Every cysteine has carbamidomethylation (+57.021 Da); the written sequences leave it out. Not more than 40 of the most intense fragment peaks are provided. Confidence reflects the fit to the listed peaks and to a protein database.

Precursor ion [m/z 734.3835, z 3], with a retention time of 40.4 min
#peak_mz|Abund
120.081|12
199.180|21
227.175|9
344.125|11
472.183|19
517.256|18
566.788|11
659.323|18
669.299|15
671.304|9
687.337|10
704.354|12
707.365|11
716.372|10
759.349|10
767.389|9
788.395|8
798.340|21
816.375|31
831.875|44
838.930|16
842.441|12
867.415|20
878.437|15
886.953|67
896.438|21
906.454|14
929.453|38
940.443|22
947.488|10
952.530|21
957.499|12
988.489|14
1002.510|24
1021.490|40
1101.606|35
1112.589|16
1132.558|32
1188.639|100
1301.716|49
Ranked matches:
* ILDSPMDQISNEDKEILLK (confidence 0.90)
Chemical formula: C95H161N23O34S
Calculated mass: 2200.1297 Da
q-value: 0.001
Protein match: Uncharacterized protein (PPAR00522_LOCUS7066, A0A7S0YB93)
Measured neutral mass: 2200.129 Da
Explained peaks: a_2 (199.180); b_2 (227.175); PMD internal (344.125); PMDQ internal (472.183); y_15-17^2+ (878.437); y_15^2+ (886.953); y_9 (1101.606); y_10 (1188.639); y_11 (1301.716)

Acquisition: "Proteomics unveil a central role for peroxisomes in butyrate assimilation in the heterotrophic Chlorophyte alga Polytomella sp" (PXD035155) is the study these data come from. The sample was obtained from Polytomella sp. SAG 198.80. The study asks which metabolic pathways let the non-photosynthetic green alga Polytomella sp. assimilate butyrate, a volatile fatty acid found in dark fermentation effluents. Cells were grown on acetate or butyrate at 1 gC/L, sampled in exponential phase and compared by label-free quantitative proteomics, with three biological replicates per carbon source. The sample: strain: SAG 198.80; material: cells; medium: HBP medium with butyrate (1 gC/L); time: exponential growth phase. Digestion was done with trypsin. Spectra from Q Exactive HF.